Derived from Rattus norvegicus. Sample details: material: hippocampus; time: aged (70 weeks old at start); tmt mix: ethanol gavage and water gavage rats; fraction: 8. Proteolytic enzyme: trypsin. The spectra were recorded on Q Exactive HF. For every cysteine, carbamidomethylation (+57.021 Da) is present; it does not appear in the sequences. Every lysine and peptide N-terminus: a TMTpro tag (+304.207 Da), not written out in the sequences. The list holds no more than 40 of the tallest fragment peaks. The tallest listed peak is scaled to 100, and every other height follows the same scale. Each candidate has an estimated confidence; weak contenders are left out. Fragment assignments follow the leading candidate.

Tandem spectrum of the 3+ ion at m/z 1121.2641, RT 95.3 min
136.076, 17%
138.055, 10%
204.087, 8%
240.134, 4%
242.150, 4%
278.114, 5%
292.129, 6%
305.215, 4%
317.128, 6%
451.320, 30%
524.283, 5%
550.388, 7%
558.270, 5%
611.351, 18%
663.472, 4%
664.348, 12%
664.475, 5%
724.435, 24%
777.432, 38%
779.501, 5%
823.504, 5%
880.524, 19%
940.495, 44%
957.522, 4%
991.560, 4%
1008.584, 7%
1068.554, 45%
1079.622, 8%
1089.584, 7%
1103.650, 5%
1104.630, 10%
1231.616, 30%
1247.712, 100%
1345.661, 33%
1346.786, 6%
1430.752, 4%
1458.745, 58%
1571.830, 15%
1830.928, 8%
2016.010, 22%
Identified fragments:
| m/z | ion |
|---|---|
| 451.320 | y1 |
| 611.351 | y2 |
| 724.435 | y3 |
| 823.504 | y4 |
| 880.524 | y5 |
| 1008.584 | y6 |
| 1079.622 | y7 |
| 1247.712 | y9 |
| 1346.786 | y10 |
| 664.348 | b3 |
| 777.432 | b4 |
| 940.495 | b5 |
| 1068.554 | b6 |
| 1231.616 | b7 |
| 1345.661 | b8 |
| 1458.745 | b9 |
| 1571.830 | b10 |
| 1830.928 | b12 |
| 2016.010 | b14 |
| 991.560 | y6-17 |
| 1430.752 | a9 |
| 240.134 | internal PAA |
| 242.150 | internal LQ |
| 278.114 | internal YN |
| 292.129 | internal YQ |
| 317.128 | internal MNA |
| 524.283 | internal PAAQGV |
| 136.076 | immonium Y |
| 305.215 | tag ion |
Putative IDs:
#1 ETELYQYNILQMNAVPAAQGVLCK, probability 0.99
Mods: only the fixed ones
Calculated mass: 3360.7707 Da
Intensity explained: 89%
Backbone bonds with an ion: 18 of 23
Residues the ladder does not order: E1-E3, Q11-M12, N13-A14, P16-A17